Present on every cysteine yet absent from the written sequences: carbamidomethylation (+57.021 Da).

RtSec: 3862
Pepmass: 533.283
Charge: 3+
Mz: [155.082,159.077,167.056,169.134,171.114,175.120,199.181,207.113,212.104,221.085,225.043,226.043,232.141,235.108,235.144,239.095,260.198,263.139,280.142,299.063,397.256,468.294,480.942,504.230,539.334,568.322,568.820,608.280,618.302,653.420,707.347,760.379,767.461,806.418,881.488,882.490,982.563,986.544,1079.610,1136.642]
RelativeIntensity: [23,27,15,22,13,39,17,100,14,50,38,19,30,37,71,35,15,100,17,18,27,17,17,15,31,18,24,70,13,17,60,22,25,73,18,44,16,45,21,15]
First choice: YATGAGPVDNLAAHLK (fairly confident, 90%)
Formula: C71H112N20O22
Intensity explained: 19%
Cleavages seen: 6 of 15
Protein: Chlorophyll a-b binding protein, chloroplastic (LhcI-4, Q75VY7)
Location: 211-226
Species: Chlamydomonas reinhardtii
Matched peaks:
207.113  a2
235.108  b2
539.334  y5
397.256  y3
881.488  y8
468.294  y4
260.198  y2

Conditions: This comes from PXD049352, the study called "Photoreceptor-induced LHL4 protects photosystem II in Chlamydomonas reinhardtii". The sample is from Chlamydomonas reinhardtii. Cleavage enzyme: trypsin. Acquisition was done on Orbitrap Exploris 480.